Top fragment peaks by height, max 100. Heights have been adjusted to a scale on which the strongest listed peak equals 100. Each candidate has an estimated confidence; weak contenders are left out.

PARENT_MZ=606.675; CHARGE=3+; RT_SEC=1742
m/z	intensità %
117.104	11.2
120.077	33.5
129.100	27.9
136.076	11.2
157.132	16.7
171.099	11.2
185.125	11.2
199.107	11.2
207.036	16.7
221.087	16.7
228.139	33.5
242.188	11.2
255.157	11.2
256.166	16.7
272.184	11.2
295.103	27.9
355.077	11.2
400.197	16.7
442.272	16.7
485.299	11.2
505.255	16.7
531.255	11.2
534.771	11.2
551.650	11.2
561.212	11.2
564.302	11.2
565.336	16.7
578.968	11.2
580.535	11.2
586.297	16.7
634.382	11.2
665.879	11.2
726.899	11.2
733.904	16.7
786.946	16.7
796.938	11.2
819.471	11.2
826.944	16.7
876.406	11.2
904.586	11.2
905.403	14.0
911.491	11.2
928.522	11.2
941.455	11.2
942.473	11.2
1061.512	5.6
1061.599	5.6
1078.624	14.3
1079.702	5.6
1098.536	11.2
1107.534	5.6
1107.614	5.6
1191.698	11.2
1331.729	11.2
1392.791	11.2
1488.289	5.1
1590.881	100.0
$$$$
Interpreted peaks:
| m/z | ion |
|---|---|
| 1078.624 | y9 |
| 1191.698 | y10 |
| 1392.791 | y12 |
| 1590.881 | y14 |
| 228.139 | b2 |
| 1061.599 | y9-NH3 |
| 786.946 | y14-H2O 2+ |
Call: VQPTNSISSIIIDFRK (very likely, 90%)
Modifications: none
Elemental formula: C81H136N22O25
Calculated monoisotopic mass: 1817.0047 Da
Explained intensity: 23%
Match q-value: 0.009
Stretches of unproven order: V1-Q2, P3-T4, N5-S6, S8-K16

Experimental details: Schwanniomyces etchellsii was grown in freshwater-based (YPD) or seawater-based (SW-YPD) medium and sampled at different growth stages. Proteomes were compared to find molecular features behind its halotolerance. Experimental condition: organism: Schwanniomyces etchellsii; strain: CECT 11406; material: yeast cells. The digesting enzyme was trypsin. Instrument: TripleTOF 6600+.